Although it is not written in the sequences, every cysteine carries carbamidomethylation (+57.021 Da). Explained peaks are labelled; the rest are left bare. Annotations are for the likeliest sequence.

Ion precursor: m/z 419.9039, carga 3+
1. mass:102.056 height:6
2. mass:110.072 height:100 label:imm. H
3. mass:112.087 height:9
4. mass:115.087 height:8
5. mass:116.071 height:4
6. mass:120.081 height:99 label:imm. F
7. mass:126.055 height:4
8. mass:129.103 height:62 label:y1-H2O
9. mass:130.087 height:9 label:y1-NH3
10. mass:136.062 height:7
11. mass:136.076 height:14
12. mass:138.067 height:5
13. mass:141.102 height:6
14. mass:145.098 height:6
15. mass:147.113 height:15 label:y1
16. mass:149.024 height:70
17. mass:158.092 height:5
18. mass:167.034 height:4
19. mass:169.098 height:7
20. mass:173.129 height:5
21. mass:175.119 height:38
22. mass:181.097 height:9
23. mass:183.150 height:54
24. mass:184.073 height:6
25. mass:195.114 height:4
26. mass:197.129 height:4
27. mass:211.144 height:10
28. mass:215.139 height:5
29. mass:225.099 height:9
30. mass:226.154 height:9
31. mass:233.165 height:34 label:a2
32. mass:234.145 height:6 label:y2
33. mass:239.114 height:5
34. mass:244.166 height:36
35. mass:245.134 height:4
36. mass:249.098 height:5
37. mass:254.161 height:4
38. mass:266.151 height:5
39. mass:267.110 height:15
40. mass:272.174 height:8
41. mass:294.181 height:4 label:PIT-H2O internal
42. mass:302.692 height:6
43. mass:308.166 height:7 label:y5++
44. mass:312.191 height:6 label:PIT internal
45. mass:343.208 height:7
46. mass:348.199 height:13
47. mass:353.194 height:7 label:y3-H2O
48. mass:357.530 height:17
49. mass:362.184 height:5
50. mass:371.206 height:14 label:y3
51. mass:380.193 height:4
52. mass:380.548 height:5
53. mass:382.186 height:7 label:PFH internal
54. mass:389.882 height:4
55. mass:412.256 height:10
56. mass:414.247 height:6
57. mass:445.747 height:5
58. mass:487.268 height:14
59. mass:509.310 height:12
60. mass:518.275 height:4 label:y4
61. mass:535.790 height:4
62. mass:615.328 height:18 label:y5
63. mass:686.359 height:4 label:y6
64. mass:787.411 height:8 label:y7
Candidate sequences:
1) FLPITAPFHSK, very strong, 99%
Molecular formula: C62H92N14O14
Calculated mass: 1256.6917 Da
Precursor error: -1.5 ppm
Explained intensity: 45%
Bond coverage: 7 of 10
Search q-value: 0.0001
Protein: Fatty acid synthase subunit beta (cel-2, V5IMJ4)
Protein's organism: Neurospora crassa

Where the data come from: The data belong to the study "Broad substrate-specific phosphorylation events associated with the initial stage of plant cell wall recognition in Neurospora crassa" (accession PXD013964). The analysed material came from Neurospora crassa. Recorded for this sample: strain: FGSC 2489; genotype: wild type; medium: Vogel's salts, pre-grown on 2% sucrose; treatment: glucomannodextrins; dose: 2 mM; time: 2 minute; extract: IMAC phosphopeptide enrichment. Enzyme: trypsin. The instrument used was Q Exactive.